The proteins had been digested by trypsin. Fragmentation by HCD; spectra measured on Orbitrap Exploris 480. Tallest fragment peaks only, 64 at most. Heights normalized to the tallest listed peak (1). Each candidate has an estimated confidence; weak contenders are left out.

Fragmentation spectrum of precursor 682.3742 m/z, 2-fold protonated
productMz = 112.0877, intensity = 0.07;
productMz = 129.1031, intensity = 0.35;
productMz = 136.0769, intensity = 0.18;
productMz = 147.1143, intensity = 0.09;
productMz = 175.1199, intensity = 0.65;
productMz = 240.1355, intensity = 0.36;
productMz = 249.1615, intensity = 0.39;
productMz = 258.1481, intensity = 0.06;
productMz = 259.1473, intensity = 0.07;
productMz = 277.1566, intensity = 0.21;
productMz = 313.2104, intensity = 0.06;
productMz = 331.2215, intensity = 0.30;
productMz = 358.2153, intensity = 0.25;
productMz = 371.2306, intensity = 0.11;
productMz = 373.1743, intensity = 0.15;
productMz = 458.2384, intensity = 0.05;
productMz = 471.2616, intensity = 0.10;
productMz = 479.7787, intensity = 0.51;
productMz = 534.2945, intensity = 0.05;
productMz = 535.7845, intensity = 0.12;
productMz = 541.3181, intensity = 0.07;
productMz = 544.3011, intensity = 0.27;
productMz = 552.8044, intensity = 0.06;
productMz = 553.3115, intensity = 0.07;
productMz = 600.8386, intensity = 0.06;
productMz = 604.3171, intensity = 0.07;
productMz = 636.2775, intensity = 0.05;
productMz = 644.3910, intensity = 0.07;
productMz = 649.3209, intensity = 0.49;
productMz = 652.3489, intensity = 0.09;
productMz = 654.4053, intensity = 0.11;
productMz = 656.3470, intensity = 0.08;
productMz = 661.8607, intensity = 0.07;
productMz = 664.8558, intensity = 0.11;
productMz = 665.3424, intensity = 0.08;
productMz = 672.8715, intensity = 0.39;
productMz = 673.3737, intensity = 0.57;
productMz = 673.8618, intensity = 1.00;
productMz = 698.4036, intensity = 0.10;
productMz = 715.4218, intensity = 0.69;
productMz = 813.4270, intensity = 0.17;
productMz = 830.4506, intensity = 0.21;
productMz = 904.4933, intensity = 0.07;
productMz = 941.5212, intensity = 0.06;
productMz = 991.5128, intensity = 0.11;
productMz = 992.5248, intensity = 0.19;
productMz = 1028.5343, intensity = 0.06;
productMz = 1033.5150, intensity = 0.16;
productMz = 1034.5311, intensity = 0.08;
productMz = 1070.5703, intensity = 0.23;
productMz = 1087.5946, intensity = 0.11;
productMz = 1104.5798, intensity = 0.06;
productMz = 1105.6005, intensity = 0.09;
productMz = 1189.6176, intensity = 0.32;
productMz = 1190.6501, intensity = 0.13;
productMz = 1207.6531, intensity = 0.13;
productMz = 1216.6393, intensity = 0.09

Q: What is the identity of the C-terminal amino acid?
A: That is arginine (R).

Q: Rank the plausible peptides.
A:
1) YIEKDAALERR	0.99

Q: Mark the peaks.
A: p-NH3++ = 673.8618, y6 = 715.4218, y1 = 175.1199, p-H2O++ = 673.3737, y8++ = 479.7787, b5 = 649.3209, a2 = 249.1615, int(EK-H2O) = 240.1355, b10 = 1189.6176, y2 = 331.2215, y9++ = 544.3011, y6++ = 358.2153, y9-NH3 = 1070.5703, b2 = 277.1566, y7 = 830.4506, imm Y = 136.0769, y7-NH3 = 813.4270, b9 = 1033.5150, int(EKD) = 373.1743, y9-NH3++ = 535.7845, int(IEK) = 371.2306, y9 = 1087.5946, y8-NH3++ = 471.2616, y6-NH3 = 698.4036, y5 = 644.3910, b8 = 904.4933, b2-H2O = 259.1473, imm R-NH3 = 112.0877, y2-H2O = 313.2104, y8-NH3 = 941.5212, int(EK) = 258.1481, y10++ = 600.8386, b4 = 534.2945

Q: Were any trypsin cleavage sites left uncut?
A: 2 altogether: after K4 and R10.

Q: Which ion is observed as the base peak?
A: The peak at m/z 673.8618 is p-NH3++: the whole peptide after loss of ammonia.

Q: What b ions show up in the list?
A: b2, b4, b5, b8, b9 and b10.

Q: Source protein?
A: ATP-dependent Clp protease ATP-binding subunit signature (DEACI_0692, A0A8S0VVS2), residues 332 to 342.